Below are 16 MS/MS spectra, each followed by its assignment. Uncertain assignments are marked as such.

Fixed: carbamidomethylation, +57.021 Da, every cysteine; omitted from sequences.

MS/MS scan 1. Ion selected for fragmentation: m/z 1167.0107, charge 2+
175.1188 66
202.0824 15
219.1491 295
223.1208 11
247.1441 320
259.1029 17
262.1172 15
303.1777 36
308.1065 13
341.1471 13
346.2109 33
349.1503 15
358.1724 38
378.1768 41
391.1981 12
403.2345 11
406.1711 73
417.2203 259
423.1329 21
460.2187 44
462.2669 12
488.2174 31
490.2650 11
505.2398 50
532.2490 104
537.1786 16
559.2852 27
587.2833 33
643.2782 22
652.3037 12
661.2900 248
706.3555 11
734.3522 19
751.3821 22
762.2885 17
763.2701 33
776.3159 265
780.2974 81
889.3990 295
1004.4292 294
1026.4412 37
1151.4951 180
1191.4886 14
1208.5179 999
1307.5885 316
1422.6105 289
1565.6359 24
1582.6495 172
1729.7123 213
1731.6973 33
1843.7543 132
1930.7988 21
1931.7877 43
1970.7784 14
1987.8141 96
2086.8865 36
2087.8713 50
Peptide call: FVVGSNFCDVGFDIDEDNQR
ID confidence: almost certain
PTMs: only the fixed ones
Theoretical neutral mass: 2332.0066 Da
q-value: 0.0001
Protein's organism: Nitrososphaera viennensis
Precursor neutral mass: 2332.007 Da
Annotation:
175.1188 66 y1
202.0824 15 int SN
219.1491 295 a2
223.1208 11 ?
247.1441 320 b2
259.1029 17 int GSN
262.1172 15 int NF
303.1777 36 y2
308.1065 13 int FC
341.1471 13 ?
346.2109 33 b3
349.1503 15 int SNF
358.1724 38 int VGSN
378.1768 41 ?
391.1981 12 ?
403.2345 11 b4
406.1711 73 int GSNF
417.2203 259 y3
423.1329 21 int FCD
460.2187 44 ?
462.2669 12 ?
488.2174 31 ?
490.2650 11 b5
505.2398 50 ?
532.2490 104 y4
537.1786 16 int NFCD
559.2852 27 ?
587.2833 33 b6-17
643.2782 22 y5-18
652.3037 12 ?
661.2900 248 y5
706.3555 11 ?
734.3522 19 b7-17
751.3821 22 b7
762.2885 17 ?
763.2701 33 ?
776.3159 265 y6
780.2974 81 ?
889.3990 295 y7
1004.4292 294 y8
1026.4412 37 b9
1151.4951 180 y9
1191.4886 14 y10-17
1208.5179 999 y10
1307.5885 316 y11
1422.6105 289 y12
1565.6359 24 ?
1582.6495 172 y13
1729.7123 213 y14
1731.6973 33 ?
1843.7543 132 y15
1930.7988 21 y16
1931.7877 43 y16 isotope
1970.7784 14 y17-17
1987.8141 96 y17
2086.8865 36 y18
2087.8713 50 ?

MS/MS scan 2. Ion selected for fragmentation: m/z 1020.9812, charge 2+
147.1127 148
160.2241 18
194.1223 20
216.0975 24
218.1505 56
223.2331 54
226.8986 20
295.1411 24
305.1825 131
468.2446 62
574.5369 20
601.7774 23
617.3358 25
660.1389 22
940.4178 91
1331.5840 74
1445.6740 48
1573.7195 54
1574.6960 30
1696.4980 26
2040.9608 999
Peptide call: YGARFETDYVELEYSAK
ID confidence: highly likely
PTMs: none
Theoretical neutral mass: 2039.9476 Da
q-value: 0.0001
Protein's organism: Nitrososphaera viennensis
Precursor neutral mass: 2039.948 Da
Annotation:
147.1127 148 y1
160.2241 18 ?
194.1223 20 ?
216.0975 24 ?
218.1505 56 y2
223.2331 54 ?
226.8986 20 ?
295.1411 24 ?
305.1825 131 y3
468.2446 62 y4
574.5369 20 ?
601.7774 23 b10^2
617.3358 25 ?
660.1389 22 ?
940.4178 91 b8
1331.5840 74 b11
1445.6740 48 ?
1573.7195 54 b13
1574.6960 30 ?
1696.4980 26 ?
2040.9608 999 prec

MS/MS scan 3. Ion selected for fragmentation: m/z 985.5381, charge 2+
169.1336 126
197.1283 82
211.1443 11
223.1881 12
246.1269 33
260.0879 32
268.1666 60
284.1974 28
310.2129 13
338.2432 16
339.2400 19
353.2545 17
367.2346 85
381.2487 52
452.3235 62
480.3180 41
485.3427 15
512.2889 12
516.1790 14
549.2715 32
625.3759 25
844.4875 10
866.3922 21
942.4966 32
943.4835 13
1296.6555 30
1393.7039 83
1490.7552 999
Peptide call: LGLPVPPGFIITTDICEK
ID confidence: highly likely
PTMs: only the fixed ones
Theoretical neutral mass: 1969.0594 Da
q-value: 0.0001
Protein's organism: Nitrososphaera viennensis
Precursor neutral mass: 1969.062 Da
Annotation:
169.1336 126 int PV-28
197.1283 82 int PV
211.1443 11 int LP
223.1881 12 ?
246.1269 33 ?
260.0879 32 ?
268.1666 60 int GLP
284.1974 28 b3
310.2129 13 int LPV
338.2432 16 ?
339.2400 19 ?
353.2545 17 a4
367.2346 85 int GLPV
381.2487 52 b4
452.3235 62 a5
480.3180 41 b5
485.3427 15 ?
512.2889 12 int PPGFI
516.1790 14 ?
549.2715 32 y4
625.3759 25 ?
844.4875 10 ?
866.3922 21 y7
942.4966 32 ?
943.4835 13 ?
1296.6555 30 y11
1393.7039 83 y12
1490.7552 999 y13

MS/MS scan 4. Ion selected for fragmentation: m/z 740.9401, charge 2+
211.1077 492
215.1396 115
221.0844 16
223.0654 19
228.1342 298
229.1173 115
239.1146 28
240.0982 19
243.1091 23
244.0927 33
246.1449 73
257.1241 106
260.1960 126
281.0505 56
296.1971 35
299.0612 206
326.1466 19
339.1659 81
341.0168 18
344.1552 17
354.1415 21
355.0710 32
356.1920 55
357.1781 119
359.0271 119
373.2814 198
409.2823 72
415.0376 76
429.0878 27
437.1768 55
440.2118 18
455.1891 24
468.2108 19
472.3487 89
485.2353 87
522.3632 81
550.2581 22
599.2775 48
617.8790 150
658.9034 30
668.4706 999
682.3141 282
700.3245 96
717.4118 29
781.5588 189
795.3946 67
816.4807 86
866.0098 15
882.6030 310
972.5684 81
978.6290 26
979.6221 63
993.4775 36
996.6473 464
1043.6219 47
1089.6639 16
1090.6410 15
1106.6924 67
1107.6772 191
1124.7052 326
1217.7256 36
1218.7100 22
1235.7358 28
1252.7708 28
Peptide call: [+42.0106]-SVQQNTIPVVLLK
ID confidence: almost certain
PTMs: acetylation on the N-terminus
Theoretical neutral mass: 1479.8661 Da
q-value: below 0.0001
Protein's organism: Nitrososphaera viennensis
Precursor neutral mass: 1479.866 Da
Annotation:
211.1077 492 b2-18
215.1396 115 int TI
221.0844 16 ?
223.0654 19 ?
228.1342 298 int VQ
229.1173 115 b2
239.1146 28 ?
240.0982 19 ?
243.1091 23 int QN
244.0927 33 ?
246.1449 73 ?
257.1241 106 int QQ
260.1960 126 y2
281.0505 56 ?
296.1971 35 int PVV
299.0612 206 ?
326.1466 19 int QNT-18
339.1659 81 b3-18
341.0168 18 ?
344.1552 17 int QNT
354.1415 21 ?
355.0710 32 ?
356.1920 55 int VQQ
357.1781 119 b3
359.0271 119 ?
373.2814 198 y3
409.2823 72 int IPVV
415.0376 76 ?
429.0878 27 ?
437.1768 55 ?
440.2118 18 ?
455.1891 24 ?
468.2108 19 b4-17
472.3487 89 y4
485.2353 87 b4
522.3632 81 int PVVLL
550.2581 22 ?
599.2775 48 b5
617.8790 150 y11-18^2
658.9034 30 ?
668.4706 999 y6
682.3141 282 b6-18
700.3245 96 b6
717.4118 29 ?
781.5588 189 y7
795.3946 67 b7-18
816.4807 86 ?
866.0098 15 ?
882.6030 310 y8
972.5684 81 ?
978.6290 26 y9-18
979.6221 63 y9-17
993.4775 36 ?
996.6473 464 y9
1043.6219 47 ?
1089.6639 16 ?
1090.6410 15 ?
1106.6924 67 y10-18
1107.6772 191 y10-17
1124.7052 326 y10
1217.7256 36 ?
1218.7100 22 ?
1235.7358 28 y11-17
1252.7708 28 y11

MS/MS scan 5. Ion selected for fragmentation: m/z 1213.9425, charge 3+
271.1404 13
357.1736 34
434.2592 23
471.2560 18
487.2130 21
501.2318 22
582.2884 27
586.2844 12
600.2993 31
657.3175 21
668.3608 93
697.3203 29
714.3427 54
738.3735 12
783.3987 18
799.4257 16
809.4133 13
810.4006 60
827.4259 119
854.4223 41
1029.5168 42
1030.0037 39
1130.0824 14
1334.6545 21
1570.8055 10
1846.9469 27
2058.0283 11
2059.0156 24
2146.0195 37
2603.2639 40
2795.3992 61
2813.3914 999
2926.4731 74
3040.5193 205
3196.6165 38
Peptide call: GIADSGVNIPISEESLPDAERISGQHIADYASSLK
ID confidence: highly likely
PTMs: none
Theoretical neutral mass: 3638.8064 Da
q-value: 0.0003
Protein's organism: Nitrososphaera viennensis
Precursor neutral mass: 3638.806 Da
Annotation:
271.1404 13 int GVN
357.1736 34 b4
434.2592 23 y4
471.2560 18 ?
487.2130 21 ?
501.2318 22 b6
582.2884 27 b7-18
586.2844 12 ?
600.2993 31 b7
657.3175 21 ?
668.3608 93 y6
697.3203 29 b8-17
714.3427 54 b8
738.3735 12 ?
783.3987 18 ?
799.4257 16 a9
809.4133 13 b9-18
810.4006 60 b9-17
827.4259 119 b9
854.4223 41 y8
1029.5168 42 y19^2
1030.0037 39 ?
1130.0824 14 ?
1334.6545 21 ?
1570.8055 10 ?
1846.9469 27 ?
2058.0283 11 y19
2059.0156 24 y19 isotope
2146.0195 37 ?
2603.2639 40 y24
2795.3992 61 y26-18
2813.3914 999 y26
2926.4731 74 y27
3040.5193 205 y28
3196.6165 38 y30

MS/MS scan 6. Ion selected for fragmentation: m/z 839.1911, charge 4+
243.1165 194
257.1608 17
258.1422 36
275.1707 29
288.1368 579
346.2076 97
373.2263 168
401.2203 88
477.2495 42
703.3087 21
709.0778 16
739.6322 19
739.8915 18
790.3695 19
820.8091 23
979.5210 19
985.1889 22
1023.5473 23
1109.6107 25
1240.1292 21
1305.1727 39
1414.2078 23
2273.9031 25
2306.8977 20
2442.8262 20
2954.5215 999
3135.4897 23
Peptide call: VGMIPIARPLVHTLFESMDREEILEMAQK
ID confidence: about even
Precursor neutral mass: 3352.735 Da
Annotation:
243.1165 194 ?
257.1608 17 y2-18
258.1422 36 y2-17
275.1707 29 y2
288.1368 579 b3
346.2076 97 y3
373.2263 168 a4
401.2203 88 b4
477.2495 42 y4
703.3087 21 ?
709.0778 16 ?
739.6322 19 ?
739.8915 18 ?
790.3695 19 y13^2
820.8091 23 ?
979.5210 19 ?
985.1889 22 ?
1023.5473 23 ?
1109.6107 25 ?
1240.1292 21 ?
1305.1727 39 ?
1414.2078 23 ?
2273.9031 25 ?
2306.8977 20 ?
2442.8262 20 ?
2954.5215 999 ?
3135.4897 23 ?

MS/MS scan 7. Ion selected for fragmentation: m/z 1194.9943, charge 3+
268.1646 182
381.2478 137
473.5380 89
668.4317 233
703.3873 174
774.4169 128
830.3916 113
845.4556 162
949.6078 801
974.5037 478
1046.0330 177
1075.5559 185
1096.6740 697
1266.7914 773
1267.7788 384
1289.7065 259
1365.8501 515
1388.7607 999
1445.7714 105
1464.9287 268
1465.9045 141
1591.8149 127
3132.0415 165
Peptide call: RYAAGALAAETTIVSDKDDGIVVGIFPIAPLLTPK
ID confidence: highly likely
PTMs: none
Theoretical neutral mass: 3581.9709 Da
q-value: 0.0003
Protein's organism: Nitrososphaera viennensis
Precursor neutral mass: 3581.961 Da
Annotation:
268.1646 182 ?
381.2478 137 ?
473.5380 89 ?
668.4317 233 y6
703.3873 174 b7
774.4169 128 b8
830.3916 113 ?
845.4556 162 b9
949.6078 801 y9
974.5037 478 b10
1046.0330 177 ?
1075.5559 185 b11
1096.6740 697 y10
1266.7914 773 y12
1267.7788 384 ?
1289.7065 259 b13
1365.8501 515 y13
1388.7607 999 b14
1445.7714 105 ?
1464.9287 268 y14
1465.9045 141 ?
1591.8149 127 ?
3132.0415 165 ?

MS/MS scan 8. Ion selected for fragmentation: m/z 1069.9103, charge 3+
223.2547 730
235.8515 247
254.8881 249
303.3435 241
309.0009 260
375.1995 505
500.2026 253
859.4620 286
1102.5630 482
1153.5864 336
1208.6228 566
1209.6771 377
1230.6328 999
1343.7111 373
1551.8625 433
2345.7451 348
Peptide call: AAEILNAGNRVVMLVGQGALGATDEVIAVAER
ID confidence: about even
Precursor neutral mass: 3206.709 Da
Annotation:
223.2547 730 ?
235.8515 247 ?
254.8881 249 ?
303.3435 241 ?
309.0009 260 ?
375.1995 505 y3
500.2026 253 ?
859.4620 286 ?
1102.5630 482 y10
1153.5864 336 ?
1208.6228 566 ?
1209.6771 377 ?
1230.6328 999 y12
1343.7111 373 y13
1551.8625 433 b15
2345.7451 348 ?

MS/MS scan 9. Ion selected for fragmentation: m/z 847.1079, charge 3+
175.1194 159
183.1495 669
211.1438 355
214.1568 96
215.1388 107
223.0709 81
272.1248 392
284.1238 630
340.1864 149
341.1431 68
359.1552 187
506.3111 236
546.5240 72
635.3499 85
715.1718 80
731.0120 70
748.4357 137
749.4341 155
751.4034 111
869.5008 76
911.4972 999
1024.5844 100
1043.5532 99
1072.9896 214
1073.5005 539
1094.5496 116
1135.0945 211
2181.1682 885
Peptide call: DGVSPLESIKDMDKLYIEFALR
ID confidence: highly likely
PTMs: none
Theoretical neutral mass: 2538.3040 Da
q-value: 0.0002
Protein's organism: Nitrososphaera viennensis
Precursor neutral mass: 2538.302 Da
Annotation:
175.1194 159 y1
183.1495 669 int PL-28
211.1438 355 int PL
214.1568 96 ?
215.1388 107 ?
223.0709 81 ?
272.1248 392 b3
284.1238 630 ?
340.1864 149 int PLE
341.1431 68 b4-18
359.1552 187 b4
506.3111 236 y4
546.5240 72 ?
635.3499 85 y5
715.1718 80 ?
731.0120 70 ?
748.4357 137 y6
749.4341 155 ?
751.4034 111 ?
869.5008 76 ?
911.4972 999 y7
1024.5844 100 y8
1043.5532 99 ?
1072.9896 214 ?
1073.5005 539 ?
1094.5496 116 ?
1135.0945 211 ?
2181.1682 885 y18

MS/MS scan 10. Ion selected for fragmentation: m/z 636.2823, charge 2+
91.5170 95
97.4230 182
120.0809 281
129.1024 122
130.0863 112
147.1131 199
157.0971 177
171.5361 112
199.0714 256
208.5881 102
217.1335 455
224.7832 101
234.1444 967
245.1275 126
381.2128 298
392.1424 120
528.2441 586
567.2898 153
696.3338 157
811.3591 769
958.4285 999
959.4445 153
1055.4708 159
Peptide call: [+42.0106]-SSPFDEWFSK
ID confidence: almost certain
PTMs: acetylation on the N-terminus
Theoretical neutral mass: 1270.5506 Da
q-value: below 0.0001
Protein's organism: Nitrososphaera viennensis
Precursor neutral mass: 1270.550 Da
Annotation:
91.5170 95 ?
97.4230 182 ?
120.0809 281 imm. F
129.1024 122 y1-18
130.0863 112 y1-17
147.1131 199 y1
157.0971 177 ?
171.5361 112 ?
199.0714 256 b2-18
208.5881 102 ?
217.1335 455 int PF-28
224.7832 101 ?
234.1444 967 y2
245.1275 126 int PF
381.2128 298 y3
392.1424 120 int FDE
528.2441 586 y8^2
567.2898 153 y4
696.3338 157 y5
811.3591 769 y6
958.4285 999 y7
959.4445 153 ?
1055.4708 159 ?

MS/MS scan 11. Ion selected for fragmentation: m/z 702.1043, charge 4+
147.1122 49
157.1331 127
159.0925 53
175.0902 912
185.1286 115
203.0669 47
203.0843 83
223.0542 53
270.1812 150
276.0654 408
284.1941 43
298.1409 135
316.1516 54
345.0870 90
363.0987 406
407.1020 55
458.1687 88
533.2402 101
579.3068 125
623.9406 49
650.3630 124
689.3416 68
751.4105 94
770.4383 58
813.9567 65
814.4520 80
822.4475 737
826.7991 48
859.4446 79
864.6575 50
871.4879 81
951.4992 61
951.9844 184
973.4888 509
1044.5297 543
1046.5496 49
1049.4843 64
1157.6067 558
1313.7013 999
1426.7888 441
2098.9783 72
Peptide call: LAELNGKQWICEVDNNVATGFATVR
ID confidence: about even
Precursor neutral mass: 2804.388 Da
Annotation:
147.1122 49 ?
157.1331 127 a2
159.0925 53 imm. W
175.0902 912 ?
185.1286 115 b2
203.0669 47 ?
203.0843 83 ?
223.0542 53 ?
270.1812 150 ?
276.0654 408 ?
284.1941 43 ?
298.1409 135 ?
316.1516 54 ?
345.0870 90 ?
363.0987 406 ?
407.1020 55 ?
458.1687 88 ?
533.2402 101 ?
579.3068 125 ?
623.9406 49 ?
650.3630 124 y6
689.3416 68 ?
751.4105 94 y7
770.4383 58 ?
813.9567 65 ?
814.4520 80 ?
822.4475 737 y8
826.7991 48 ?
859.4446 79 ?
864.6575 50 ?
871.4879 81 ?
951.4992 61 ?
951.9844 184 ?
973.4888 509 ?
1044.5297 543 ?
1046.5496 49 ?
1049.4843 64 ?
1157.6067 558 ?
1313.7013 999 ?
1426.7888 441 ?
2098.9783 72 ?

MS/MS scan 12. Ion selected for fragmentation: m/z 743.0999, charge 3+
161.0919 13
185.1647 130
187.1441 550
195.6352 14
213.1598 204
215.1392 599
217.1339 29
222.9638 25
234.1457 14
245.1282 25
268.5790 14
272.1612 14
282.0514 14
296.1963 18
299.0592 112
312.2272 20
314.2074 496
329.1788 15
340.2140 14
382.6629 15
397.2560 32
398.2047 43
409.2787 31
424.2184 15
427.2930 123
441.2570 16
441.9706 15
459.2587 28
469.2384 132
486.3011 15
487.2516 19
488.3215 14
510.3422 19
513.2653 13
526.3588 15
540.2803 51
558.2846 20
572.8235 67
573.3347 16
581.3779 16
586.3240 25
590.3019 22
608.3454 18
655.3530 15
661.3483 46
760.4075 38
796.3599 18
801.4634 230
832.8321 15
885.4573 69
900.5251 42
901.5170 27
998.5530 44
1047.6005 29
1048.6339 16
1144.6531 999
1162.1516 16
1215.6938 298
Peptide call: TLVLVASGTGLAPFVGYALHLK
ID confidence: almost certain
PTMs: none
Theoretical neutral mass: 2226.2776 Da
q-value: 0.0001
Protein's organism: Nitrososphaera viennensis
Precursor neutral mass: 2226.278 Da
Annotation:
161.0919 13 ?
185.1647 130 int LV-28
187.1441 550 a2
195.6352 14 ?
213.1598 204 int LV
215.1392 599 b2
217.1339 29 int PF-28
222.9638 25 ?
234.1457 14 ?
245.1282 25 int PF
268.5790 14 ?
272.1612 14 int TGL
282.0514 14 ?
296.1963 18 b3-18
299.0592 112 ?
312.2272 20 int VLV
314.2074 496 b3
329.1788 15 ?
340.2140 14 ?
382.6629 15 ?
397.2560 32 y3
398.2047 43 ?
409.2787 31 b4-18
424.2184 15 ?
427.2930 123 b4
441.2570 16 ?
441.9706 15 ?
459.2587 28 ?
469.2384 132 ?
486.3011 15 ?
487.2516 19 ?
488.3215 14 ?
510.3422 19 y4
513.2653 13 ?
526.3588 15 b5
540.2803 51 ?
558.2846 20 ?
572.8235 67 y10^2
573.3347 16 ?
581.3779 16 y5
586.3240 25 ?
590.3019 22 ?
608.3454 18 y11^2
655.3530 15 ?
661.3483 46 ?
760.4075 38 ?
796.3599 18 ?
801.4634 230 y7
832.8321 15 ?
885.4573 69 ?
900.5251 42 y8
901.5170 27 ?
998.5530 44 ?
1047.6005 29 y9
1048.6339 16 ?
1144.6531 999 y10
1162.1516 16 ?
1215.6938 298 y11

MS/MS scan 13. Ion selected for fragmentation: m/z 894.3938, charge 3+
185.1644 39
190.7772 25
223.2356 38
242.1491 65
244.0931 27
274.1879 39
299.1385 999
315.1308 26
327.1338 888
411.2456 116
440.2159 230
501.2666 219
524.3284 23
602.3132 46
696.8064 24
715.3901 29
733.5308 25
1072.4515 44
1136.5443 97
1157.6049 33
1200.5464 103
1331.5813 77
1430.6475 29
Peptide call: YYLVNGYADQYMGEDNNM[+15.9949]LHVR
ID confidence: highly likely
PTMs: oxidation on M18
Theoretical neutral mass: 2680.1686 Da
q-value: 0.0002
Protein's organism: Nitrososphaera viennensis
Precursor neutral mass: 2680.160 Da
Annotation:
185.1644 39 ?
190.7772 25 ?
223.2356 38 ?
242.1491 65 ?
244.0931 27 int DQ
274.1879 39 y2
299.1385 999 a2
315.1308 26 int ADQ
327.1338 888 b2
411.2456 116 y3
440.2159 230 b3
501.2666 219 ?
524.3284 23 y4
602.3132 46 ?
696.8064 24 ?
715.3901 29 ?
733.5308 25 ?
1072.4515 44 ?
1136.5443 97 y10-64
1157.6049 33 ?
1200.5464 103 y10
1331.5813 77 y11
1430.6475 29 y12-64

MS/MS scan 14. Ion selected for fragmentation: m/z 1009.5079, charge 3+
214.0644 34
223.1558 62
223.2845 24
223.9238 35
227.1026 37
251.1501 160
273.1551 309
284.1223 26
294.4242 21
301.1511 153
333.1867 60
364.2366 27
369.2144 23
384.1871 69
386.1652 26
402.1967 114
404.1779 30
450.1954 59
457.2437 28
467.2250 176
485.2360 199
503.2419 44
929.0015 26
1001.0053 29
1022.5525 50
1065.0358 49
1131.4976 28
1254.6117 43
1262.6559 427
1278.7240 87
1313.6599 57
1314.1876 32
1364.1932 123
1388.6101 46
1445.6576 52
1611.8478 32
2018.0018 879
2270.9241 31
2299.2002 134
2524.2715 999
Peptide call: SGGVTTPEGISSQDVAFDKQGSFTVRVEK
ID confidence: about even
Precursor neutral mass: 3025.502 Da
Annotation:
214.0644 34 ?
223.1558 62 ?
223.2845 24 ?
223.9238 35 ?
227.1026 37 int PE
251.1501 160 ?
273.1551 309 a4
284.1223 26 int PEG
294.4242 21 ?
301.1511 153 b4
333.1867 60 ?
364.2366 27 ?
369.2144 23 ?
384.1871 69 b5-18
386.1652 26 ?
402.1967 114 b5
404.1779 30 ?
450.1954 59 ?
457.2437 28 ?
467.2250 176 ?
485.2360 199 b6-18
503.2419 44 b6
929.0015 26 ?
1001.0053 29 ?
1022.5525 50 y9
1065.0358 49 ?
1131.4976 28 ?
1254.6117 43 ?
1262.6559 427 y23^2
1278.7240 87 y11
1313.6599 57 ?
1314.1876 32 ?
1364.1932 123 ?
1388.6101 46 ?
1445.6576 52 ?
1611.8478 32 y14
2018.0018 879 ?
2270.9241 31 ?
2299.2002 134 ?
2524.2715 999 y23

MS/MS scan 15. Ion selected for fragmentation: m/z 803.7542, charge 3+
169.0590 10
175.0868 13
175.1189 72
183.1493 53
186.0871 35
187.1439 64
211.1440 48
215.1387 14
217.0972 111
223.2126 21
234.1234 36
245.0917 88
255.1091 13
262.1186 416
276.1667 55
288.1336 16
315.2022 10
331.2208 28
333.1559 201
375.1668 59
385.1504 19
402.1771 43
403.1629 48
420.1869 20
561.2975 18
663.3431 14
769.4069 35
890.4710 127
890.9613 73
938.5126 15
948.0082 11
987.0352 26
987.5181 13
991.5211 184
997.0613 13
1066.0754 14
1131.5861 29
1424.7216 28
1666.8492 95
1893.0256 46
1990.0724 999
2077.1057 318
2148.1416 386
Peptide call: FNASPIIELVESGVHLENERR
ID confidence: almost certain
PTMs: none
Theoretical neutral mass: 2408.2448 Da
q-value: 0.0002
Protein's organism: Nitrososphaera viennensis
Precursor neutral mass: 2408.241 Da
Annotation:
169.0590 10 ?
175.0868 13 ?
175.1189 72 y1
183.1493 53 int PI-28
186.0871 35 int NA
187.1439 64 ?
211.1440 48 int PI
215.1387 14 ?
217.0972 111 ?
223.2126 21 ?
234.1234 36 a2
245.0917 88 b2-17
255.1091 13 ?
262.1186 416 b2
276.1667 55 ?
288.1336 16 ?
315.2022 10 ?
331.2208 28 y2
333.1559 201 b3
375.1668 59 ?
385.1504 19 ?
402.1771 43 b4-18
403.1629 48 b4-17
420.1869 20 b4
561.2975 18 ?
663.3431 14 ?
769.4069 35 y13^2
890.4710 127 y15^2
890.9613 73 ?
938.5126 15 ?
948.0082 11 ?
987.0352 26 y17-17^2
987.5181 13 ?
991.5211 184 ?
997.0613 13 ?
1066.0754 14 ?
1131.5861 29 y20^2
1424.7216 28 y12
1666.8492 95 y14
1893.0256 46 y16
1990.0724 999 y17
2077.1057 318 y18
2148.1416 386 y19

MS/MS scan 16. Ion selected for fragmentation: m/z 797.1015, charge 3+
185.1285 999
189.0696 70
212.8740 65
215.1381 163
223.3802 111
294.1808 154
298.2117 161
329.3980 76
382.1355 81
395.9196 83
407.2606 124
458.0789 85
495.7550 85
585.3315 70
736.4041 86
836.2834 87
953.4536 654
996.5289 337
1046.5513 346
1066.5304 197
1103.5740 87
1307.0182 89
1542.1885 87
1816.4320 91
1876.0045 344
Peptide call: IALTDAIERLNLLGCGNSALFK
ID confidence: highly likely
PTMs: only the fixed ones
Theoretical neutral mass: 2388.2835 Da
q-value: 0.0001
Protein's organism: Nitrososphaera viennensis
Precursor neutral mass: 2388.283 Da
Annotation:
185.1285 999 b2
189.0696 70 ?
212.8740 65 ?
215.1381 163 int LT
223.3802 111 ?
294.1808 154 y2
298.2117 161 b3
329.3980 76 ?
382.1355 81 ?
395.9196 83 ?
407.2606 124 y3
458.0789 85 ?
495.7550 85 ?
585.3315 70 b6
736.4041 86 y7
836.2834 87 ?
953.4536 654 y9
996.5289 337 ?
1046.5513 346 y19^2
1066.5304 197 y10
1103.5740 87 ?
1307.0182 89 ?
1542.1885 87 ?
1816.4320 91 ?
1876.0045 344 y17

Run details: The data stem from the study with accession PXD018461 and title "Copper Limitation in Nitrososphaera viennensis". Sample origin: Nitrososphaera viennensis EN76. Protein digestion was performed with trypsin. Instrument | Q Exactive Plus. Fragment peaks have been charge-reduced to 1+ wherever their charge could be determined.